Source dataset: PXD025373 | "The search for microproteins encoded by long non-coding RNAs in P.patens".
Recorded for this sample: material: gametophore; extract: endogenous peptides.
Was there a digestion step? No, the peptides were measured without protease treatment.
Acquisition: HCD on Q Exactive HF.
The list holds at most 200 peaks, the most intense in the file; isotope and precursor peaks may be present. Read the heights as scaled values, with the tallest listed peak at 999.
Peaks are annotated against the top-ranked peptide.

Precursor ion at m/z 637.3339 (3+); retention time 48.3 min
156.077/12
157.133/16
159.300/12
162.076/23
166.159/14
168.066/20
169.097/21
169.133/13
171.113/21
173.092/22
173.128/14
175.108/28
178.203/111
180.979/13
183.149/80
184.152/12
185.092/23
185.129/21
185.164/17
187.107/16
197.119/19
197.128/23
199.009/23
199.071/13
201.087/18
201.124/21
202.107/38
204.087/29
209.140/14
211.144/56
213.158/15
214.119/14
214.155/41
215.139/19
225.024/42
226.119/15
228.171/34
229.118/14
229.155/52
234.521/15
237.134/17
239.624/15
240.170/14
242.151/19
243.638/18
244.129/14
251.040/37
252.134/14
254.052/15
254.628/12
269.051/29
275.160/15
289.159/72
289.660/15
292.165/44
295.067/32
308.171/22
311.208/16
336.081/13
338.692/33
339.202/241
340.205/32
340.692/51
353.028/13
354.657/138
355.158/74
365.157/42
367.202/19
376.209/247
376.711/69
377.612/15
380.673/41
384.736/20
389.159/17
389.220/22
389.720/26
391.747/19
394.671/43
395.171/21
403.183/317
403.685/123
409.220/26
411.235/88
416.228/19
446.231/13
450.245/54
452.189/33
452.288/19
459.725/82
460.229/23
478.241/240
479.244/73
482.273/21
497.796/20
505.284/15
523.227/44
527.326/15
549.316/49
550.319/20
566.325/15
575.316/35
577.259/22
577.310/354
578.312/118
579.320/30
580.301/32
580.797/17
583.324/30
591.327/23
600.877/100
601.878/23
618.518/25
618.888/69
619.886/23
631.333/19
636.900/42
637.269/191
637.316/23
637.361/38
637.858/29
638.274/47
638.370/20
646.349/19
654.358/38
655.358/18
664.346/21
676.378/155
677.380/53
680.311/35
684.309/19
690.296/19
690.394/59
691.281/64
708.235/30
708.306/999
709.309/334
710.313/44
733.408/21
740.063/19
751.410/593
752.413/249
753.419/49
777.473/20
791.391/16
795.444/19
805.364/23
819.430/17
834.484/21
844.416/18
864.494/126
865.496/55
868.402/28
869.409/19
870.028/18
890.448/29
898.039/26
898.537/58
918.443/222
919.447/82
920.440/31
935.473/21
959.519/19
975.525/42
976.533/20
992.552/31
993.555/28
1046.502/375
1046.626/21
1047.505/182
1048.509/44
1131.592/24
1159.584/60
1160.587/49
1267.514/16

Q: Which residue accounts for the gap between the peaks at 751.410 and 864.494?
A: The match is leucine or isoleucine (L/I): gap 113.084, residue mass 113.084.

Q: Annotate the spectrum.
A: 175.11 is y2 +VG, 411.24 is y4 +HV, 482.27 is y5 +A, 583.32 is y6 +T, 292.17 is y6^2+, 654.36 is y7 +A, 751.41 is y8 +P, 376.21 is y8^2+, 864.49 is y9 +I, 992.55 is y10 +Q, 365.16 is b3 +(ac)-ANH, 452.19 is b4 +S, 523.23 is b5 +A, 708.31 is b7 +NA, 354.66 is b7^2+, 805.36 is b8 +P, 403.18 is b8^2+, 918.44 is b9 +I, 459.73 is b9^2+, 1046.50 is b10 +Q, 1159.58 is b11 +I, 580.30 is b11^2+, 664.35 is b13^2+ +PA, 367.20 is y8-18^2+, 975.53 is y10-17, 690.30 is b7-18, 691.28 is b7-17, 394.67 is b8-17^2+, 680.31 is a7, 890.45 is a9, 1131.59 is a11, 631.33 is prec-18^3+, 169.10 is AP internal, 173.09 is AT internal, 183.15 is PI-28 internal, 209.14 is HV-28 internal, 211.14 is PI internal, 214.16 is IQ-28 internal, 226.12 is ATA-18 internal, 237.13 is HV internal, 242.15 is IQ internal, 244.13 is ATA internal, 308.17 is AHV internal, 339.20 is PIQ internal, 409.22 is TAHV internal, 452.29 is PIQI internal, 478.24 is PATAH internal, 577.31 is PATAHV internal, 184.15 is PI-28 internal isotope, 340.21 is PIQ internal isotope, 355.16 is b7^2+ isotope, 376.71 is y8^2+ isotope, 395.17 is b8-17^2+ isotope, 403.69 is b8^2+ isotope, 460.23 is b9^2+ isotope, 479.24 is PATAH internal isotope, 578.31 is PATAHV internal isotope, 579.32 is PATAHV internal 2nd isotope, 580.80 is b11^2+ isotope, 655.36 is y7 isotope, 709.31 is b7 isotope, 710.31 is b7 2nd isotope, 752.41 is y8 isotope, 753.42 is y8 2nd isotope, 865.50 is y9 isotope, 919.45 is b9 isotope, 976.53 is y10-17 isotope, 993.56 is y10 isotope, 1047.51 is b10 isotope, 1048.51 is b10 2nd isotope, 1160.59 is b11 isotope

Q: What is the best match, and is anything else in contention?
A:
1. (ac)-ANHSANAPIQIPATAHVVG | 99%

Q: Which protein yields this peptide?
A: Uncharacterized protein (LOC112278034, A0A2K1ICH8), residues 2 to 20.